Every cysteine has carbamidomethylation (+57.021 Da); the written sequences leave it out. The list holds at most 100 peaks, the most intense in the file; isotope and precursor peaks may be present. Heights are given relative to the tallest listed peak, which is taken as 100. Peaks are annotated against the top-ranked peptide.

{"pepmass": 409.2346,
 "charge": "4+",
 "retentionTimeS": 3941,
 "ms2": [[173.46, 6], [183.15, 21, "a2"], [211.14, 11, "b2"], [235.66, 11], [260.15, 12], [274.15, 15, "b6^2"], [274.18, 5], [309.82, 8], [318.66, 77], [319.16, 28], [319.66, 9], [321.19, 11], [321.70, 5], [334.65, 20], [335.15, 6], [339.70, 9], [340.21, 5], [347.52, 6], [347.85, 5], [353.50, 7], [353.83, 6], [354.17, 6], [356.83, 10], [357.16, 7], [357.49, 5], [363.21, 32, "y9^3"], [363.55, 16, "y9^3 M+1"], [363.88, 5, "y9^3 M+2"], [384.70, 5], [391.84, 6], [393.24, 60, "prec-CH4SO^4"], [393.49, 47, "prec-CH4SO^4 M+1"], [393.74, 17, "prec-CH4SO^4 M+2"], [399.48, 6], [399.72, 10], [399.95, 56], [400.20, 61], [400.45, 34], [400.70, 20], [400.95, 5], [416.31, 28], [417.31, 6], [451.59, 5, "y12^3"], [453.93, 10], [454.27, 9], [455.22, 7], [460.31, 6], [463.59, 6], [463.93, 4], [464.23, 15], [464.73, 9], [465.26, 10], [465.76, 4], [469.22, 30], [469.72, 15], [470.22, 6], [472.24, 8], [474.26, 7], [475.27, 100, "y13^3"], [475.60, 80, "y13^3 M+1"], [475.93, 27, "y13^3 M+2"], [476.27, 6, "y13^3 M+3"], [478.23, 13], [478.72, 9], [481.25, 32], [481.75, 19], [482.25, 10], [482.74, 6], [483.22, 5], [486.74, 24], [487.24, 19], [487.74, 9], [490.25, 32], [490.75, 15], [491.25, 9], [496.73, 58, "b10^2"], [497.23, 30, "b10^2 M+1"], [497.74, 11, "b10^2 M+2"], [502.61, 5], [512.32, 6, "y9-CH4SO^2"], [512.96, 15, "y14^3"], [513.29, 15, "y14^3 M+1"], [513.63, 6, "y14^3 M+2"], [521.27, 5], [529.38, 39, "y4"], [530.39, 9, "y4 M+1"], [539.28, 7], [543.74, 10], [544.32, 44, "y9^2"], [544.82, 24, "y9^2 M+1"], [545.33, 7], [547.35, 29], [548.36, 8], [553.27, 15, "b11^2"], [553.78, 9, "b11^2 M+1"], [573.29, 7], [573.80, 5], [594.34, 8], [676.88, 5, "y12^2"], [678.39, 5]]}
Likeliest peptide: PIAAGHPSM[Oxidation]NLLLRK
How sure: 95%
Mods: oxidation on M9; Molecular formula: C72H124N22O19S; Error: -2.5 ppm; Intensity explained: 44%; Backbone bonds with an ion: 6 of 14; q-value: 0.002; From protein: Isocitrate dehydrogenase [NAD] subunit alpha, mitochondrial (Idh3a, Q9D6R2); Protein positions: 102-116; Organism: Mus musculus; Measured neutral mass: 1632.909 Da; Termini: one end was not made by the enzyme; Stretches of unproven order: A4-H6, P7-N10, L12-K15

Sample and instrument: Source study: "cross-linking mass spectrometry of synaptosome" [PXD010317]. Derived from Mus musculus. Conditions of this sample: run type: fraction series; strain: C57BL/6; material: hippocampus; extract: synaptosome fraction; treatment: DSSO cross-linking; fraction: SCX fraction 19. Cleavage enzyme: trypsin. Fragmentation was carried out by CID, with LTQ Orbitrap Elite as the instrument.